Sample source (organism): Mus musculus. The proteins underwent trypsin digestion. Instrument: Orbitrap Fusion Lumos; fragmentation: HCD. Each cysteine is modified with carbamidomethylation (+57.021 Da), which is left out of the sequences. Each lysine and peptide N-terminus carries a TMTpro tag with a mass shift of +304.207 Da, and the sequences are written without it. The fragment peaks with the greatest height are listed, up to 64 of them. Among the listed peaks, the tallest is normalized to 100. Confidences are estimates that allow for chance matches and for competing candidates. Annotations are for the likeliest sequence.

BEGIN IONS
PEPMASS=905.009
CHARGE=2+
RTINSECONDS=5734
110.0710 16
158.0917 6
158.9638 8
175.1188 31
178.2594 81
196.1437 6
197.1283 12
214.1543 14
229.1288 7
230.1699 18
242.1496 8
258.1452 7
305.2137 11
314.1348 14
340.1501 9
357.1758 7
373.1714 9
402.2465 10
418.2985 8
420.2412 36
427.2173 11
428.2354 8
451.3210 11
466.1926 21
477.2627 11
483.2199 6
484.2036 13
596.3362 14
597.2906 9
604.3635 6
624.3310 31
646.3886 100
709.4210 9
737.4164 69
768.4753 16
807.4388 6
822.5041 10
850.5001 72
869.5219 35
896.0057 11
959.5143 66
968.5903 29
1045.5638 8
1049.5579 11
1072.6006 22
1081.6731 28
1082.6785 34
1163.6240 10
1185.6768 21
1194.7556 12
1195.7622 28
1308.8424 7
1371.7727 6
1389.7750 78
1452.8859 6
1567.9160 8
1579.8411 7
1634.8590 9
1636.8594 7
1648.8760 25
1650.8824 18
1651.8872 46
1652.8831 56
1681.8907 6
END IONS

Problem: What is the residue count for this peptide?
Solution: 14 residues long.

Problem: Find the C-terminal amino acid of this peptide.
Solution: The residue is arginine (R).

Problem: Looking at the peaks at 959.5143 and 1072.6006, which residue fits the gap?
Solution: The two peaks differ by 113.0863; this matches leucine or isoleucine (L/I), residue mass 113.0841.

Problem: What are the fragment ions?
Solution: 175.1188 = y1, 646.3886 = y6, 959.5143 = y9, 1072.6006 = y10, 1185.6768 = y11, 1389.7750 = y13, 420.2412 = b1, 477.2627 = b2, 624.3310 = b3, 737.4164 = b4, 850.5001 = b5, 1163.6240 = b8, 158.0917 = y1-NH3, 229.1288 = y2-NH3, 1371.7727 = y13-H2O, 596.3362 = a3, 709.4210 = a4, 822.5041 = a5, 896.0057 = precursor-H2O²⁺, 314.1348 = int PTD, 427.2173 = int LPTD, 305.2137 = tag ion

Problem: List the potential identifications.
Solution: DGFLLPTDLSSLAR
Match confidence: 0.99
Runners-up: -

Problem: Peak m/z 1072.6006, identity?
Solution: m/z 1072.6006 is due to y10, that is, the last 10 residues (LPTDLSSLAR), charge 1+.

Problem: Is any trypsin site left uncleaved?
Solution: Zero missed sites.

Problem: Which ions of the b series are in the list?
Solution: b1, b2, b3, b4, b5 and b8.